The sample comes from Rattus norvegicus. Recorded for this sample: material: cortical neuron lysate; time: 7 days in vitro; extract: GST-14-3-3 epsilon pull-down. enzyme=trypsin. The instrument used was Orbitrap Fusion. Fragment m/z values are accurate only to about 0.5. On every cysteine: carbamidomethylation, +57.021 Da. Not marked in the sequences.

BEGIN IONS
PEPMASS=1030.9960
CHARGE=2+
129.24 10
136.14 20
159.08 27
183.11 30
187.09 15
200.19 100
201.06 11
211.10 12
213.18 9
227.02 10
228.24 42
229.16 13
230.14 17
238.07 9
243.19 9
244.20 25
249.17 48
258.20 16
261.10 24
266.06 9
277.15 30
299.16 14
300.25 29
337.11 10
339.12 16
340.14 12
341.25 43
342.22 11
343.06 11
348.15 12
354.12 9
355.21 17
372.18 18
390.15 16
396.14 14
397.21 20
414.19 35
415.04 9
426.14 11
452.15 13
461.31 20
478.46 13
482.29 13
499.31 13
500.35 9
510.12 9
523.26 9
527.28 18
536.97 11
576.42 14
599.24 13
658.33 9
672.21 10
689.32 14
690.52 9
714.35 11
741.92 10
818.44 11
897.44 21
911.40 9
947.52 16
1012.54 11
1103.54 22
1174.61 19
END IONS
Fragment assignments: y2 +NK 261.10 | y3 +E 390.15 | y4 +A 461.31 | y5 +D 576.42 | y6 +L 689.32 | y7 +E 818.44 | y8 +E 947.52 | y10 +GV 1103.54 | y11 +A 1174.61 | b2 +NI 228.24 | b3 +A 299.16 | b4 +D 414.19 | b5 +L 527.28 | b6 +M 658.33 | y2-H2O 243.19 | y2-NH3 244.20 | y3-H2O 372.18 | b2-NH3 211.10 | b4-H2O 396.14 | b4-NH3 397.21 | b5-NH3 510.12 | a2 200.19 | a5 499.31 | b4 isotope 415.04
Match: NIADLMTQAGVEELDAENK
Est. probability: 99%
Monoisotopic mass: 2059.9732 Da
Mass error: +2.1 ppm
Intensity explained: 45%
Backbone bonds with an ion: 14 of 18
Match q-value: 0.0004
Protein: Heat shock factor-binding protein 1 (Hsbp1, Q8K3X8)
Organism: Rattus norvegicus
Neutral mass: 2059.977 Da